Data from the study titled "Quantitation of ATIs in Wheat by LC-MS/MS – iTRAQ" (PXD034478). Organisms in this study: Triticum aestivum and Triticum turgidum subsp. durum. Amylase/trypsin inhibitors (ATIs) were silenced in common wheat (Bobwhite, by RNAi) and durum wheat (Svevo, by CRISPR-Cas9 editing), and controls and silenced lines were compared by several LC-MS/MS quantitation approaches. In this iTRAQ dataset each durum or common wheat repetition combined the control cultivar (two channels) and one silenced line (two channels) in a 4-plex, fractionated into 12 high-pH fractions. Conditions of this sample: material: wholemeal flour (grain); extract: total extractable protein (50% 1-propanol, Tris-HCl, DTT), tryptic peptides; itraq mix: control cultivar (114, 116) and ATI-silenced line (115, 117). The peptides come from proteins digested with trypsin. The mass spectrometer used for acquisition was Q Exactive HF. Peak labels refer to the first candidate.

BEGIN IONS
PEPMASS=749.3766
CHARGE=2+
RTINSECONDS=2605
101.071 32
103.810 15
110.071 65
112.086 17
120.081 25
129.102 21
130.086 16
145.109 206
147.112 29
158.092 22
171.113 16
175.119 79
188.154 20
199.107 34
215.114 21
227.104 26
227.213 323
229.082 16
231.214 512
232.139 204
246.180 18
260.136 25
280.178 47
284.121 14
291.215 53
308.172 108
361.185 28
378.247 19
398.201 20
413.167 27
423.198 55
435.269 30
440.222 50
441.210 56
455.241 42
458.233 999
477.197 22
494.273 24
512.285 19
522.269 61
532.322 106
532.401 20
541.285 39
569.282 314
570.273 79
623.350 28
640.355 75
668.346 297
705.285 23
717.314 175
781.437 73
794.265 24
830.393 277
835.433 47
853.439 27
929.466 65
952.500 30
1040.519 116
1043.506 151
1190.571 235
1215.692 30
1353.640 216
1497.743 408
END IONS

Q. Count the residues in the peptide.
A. A total of 12 residues.

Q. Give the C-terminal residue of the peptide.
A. R, that is, arginine.

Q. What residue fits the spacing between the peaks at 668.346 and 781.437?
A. The residue mass of leucine or isoleucine (L/I) is 113.084, which matches the gap of 113.091.

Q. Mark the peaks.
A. 175.119 (y(1) +R), 232.139 (y(2) +G), 361.185 (y(3) +E), 458.233 (y(4) +P), 717.314 (y(7) +GSD), 830.393 (y(8) +I), 929.466 (y(9) +V), 1043.506 (y(10) +N), 1190.571 (y(11) +F), 308.172 (b(1) +[+144.1021]-Y), 455.241 (b(2) +F), 569.282 (b(3) +N), 668.346 (b(4) +V), 781.437 (b(5) +I), 1040.519 (b(8) +GSD), 158.092 (y(1)-NH3), 215.114 (y(2)-NH3), 440.222 (y(4)-H2O), 441.210 (y(4)-NH3), 280.178 (a(1)), 541.285 (a(3)), 640.355 (a(4)), 1497.743 (prec), 171.113 (internal-IG), 199.107 (internal-PE-CO), 227.104 (internal-PE), 284.121 (internal-PEG), 112.086 (immonium R-NH3), 120.081 (immonium F), 145.109 (cleaved tag)

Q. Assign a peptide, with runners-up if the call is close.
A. [+144.1021]-YFNVIGSDPEGR
Conf.: 0.99

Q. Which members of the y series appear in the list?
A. y1, y2, y3, y4, y7, y8, y9, y10 and y11.

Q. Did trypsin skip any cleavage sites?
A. No missed sites.

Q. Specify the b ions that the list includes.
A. b1, b2, b3, b4, b5 and b8.